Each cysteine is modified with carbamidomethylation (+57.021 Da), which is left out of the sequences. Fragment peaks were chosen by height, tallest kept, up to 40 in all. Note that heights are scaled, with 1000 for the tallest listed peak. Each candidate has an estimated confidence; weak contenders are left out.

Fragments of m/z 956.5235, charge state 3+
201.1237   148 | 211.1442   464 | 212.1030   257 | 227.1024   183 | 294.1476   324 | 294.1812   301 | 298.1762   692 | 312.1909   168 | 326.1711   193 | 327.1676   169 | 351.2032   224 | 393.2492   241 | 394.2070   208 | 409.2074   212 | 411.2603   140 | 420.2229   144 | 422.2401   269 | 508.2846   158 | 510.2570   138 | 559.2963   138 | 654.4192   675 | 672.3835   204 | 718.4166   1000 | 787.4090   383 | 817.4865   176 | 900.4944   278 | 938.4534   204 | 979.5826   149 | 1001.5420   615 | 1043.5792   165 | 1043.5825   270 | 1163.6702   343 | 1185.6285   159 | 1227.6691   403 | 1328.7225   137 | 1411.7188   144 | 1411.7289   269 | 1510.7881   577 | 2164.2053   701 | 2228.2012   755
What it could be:
- ASAPISLPPVQHLDLTPSPEVPLTIM(+15.99)K - 0.90
Modified residues: oxidation on M26
Formula: C130H215N31O39S
Theoretical neutral mass: 2866.5514 Da
Bonds covered: 9 of 26
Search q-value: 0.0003
Fragment assignments: 212.1030: b3-H2O, 294.1476: y2, 294.1812: int. PPV, 298.1762: int. PIS, 312.1909: int. LTP, 326.1711: int. PEV, 327.1676: b4, 351.2032: y6-NH3++, 411.2603: int. PISL, 422.2401: b5-H2O, 508.2846: y4, 510.2570: int. PSPEV, 559.2963: int. PPVQH, 654.4192: y6-CH4SO, 672.3835: int. PPVQHL, 718.4166: y6, 817.4865: y7, 979.5826: y9-CH4SO, 1043.5792: y9, 1043.5825: b11-H2O, 1163.6702: y11-CH4SO, 1227.6691: y11, 1328.7225: y12, 2164.2053: y20-CH4SO, 2228.2012: y20

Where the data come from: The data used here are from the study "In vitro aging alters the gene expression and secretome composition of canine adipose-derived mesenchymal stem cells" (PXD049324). Sample origin: Canis lupus familiaris. Sample details: strain: adipose-derived mesenchymal stem cells; material: secretome (conditioned culture medium); health: healthy donor; medium: serum-free DMEM low glucose, 48 h; extract: TCA/deoxycholate protein precipitation, trypsin digest. Protein digestion was performed with trypsin. Spectrometer: Q Exactive Plus.